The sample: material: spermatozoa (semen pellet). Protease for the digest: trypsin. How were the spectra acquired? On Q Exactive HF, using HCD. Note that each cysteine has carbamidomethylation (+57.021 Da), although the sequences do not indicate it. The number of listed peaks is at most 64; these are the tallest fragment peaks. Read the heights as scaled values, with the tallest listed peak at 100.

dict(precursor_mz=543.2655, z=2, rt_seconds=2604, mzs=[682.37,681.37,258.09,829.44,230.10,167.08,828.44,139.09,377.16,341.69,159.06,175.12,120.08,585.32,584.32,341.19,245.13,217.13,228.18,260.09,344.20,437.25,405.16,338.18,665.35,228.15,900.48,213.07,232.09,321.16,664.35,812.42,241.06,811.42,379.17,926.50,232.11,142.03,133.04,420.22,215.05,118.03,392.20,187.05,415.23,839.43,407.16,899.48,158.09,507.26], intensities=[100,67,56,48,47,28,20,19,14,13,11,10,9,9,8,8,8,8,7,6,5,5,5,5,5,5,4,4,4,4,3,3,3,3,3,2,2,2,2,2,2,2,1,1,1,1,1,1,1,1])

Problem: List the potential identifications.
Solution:
- (+26)-CAFPFVYR, 90%

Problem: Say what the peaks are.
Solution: 175.12 y1; 338.18 y2; 437.25 y3; 584.32 y4; 681.37 y5; 341.19 y5(2+); 828.44 y6; 899.48 y7; 187.05 b1; 258.09 b2; 405.16 b3; 158.09 y1-17; 321.16 y2-17; 420.22 y3-17; 664.35 y5-17; 811.42 y6-17; 159.06 a1; 230.10 a2; 377.16 a3; 217.13 internal-FP-28; 245.13 internal-FP; 344.20 internal-PFV; 392.20 internal-FPF; 507.26 internal-PFVY; 120.08 imm. F; 133.04 imm. C(cam)

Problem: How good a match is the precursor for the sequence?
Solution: Taking 543.2655 as the calculated m/z, the error equals 0.0 ppm.

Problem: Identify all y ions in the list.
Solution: y1, y2, y3, y4, y5, y6 and y7.